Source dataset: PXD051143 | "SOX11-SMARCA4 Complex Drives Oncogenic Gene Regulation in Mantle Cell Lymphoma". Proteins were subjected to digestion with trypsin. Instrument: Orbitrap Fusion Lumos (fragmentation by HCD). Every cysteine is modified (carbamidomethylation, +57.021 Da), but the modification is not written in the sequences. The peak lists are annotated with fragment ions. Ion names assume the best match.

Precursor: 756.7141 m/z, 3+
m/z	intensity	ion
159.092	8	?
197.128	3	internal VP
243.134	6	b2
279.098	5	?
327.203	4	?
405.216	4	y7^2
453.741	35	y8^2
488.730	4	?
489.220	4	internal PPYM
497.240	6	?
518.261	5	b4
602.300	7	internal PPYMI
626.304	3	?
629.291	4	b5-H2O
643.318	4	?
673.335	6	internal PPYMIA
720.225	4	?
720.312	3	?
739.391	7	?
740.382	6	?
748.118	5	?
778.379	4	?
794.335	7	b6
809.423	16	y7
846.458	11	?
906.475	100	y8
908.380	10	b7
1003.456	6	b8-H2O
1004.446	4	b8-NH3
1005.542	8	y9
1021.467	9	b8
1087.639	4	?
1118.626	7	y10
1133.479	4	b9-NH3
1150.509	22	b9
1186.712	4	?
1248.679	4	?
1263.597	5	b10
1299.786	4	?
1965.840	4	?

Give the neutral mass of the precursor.
The m/z less the proton mass (1.00728), all multiplied by 3, is 2267.120 Da.

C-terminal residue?
K, lysine.

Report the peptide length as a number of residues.
The peptide is 19 residues long.

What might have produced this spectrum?
ELFQEM[Oxidation]NIELVPPYMIASK
Estimated confidence: near certain, 99%

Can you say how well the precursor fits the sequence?
The m/z should be 756.7145 in theory, so the error is -0.6 ppm.

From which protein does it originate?
Actin-like protein 6A (ACTL6A, O96019), residues 208 to 226.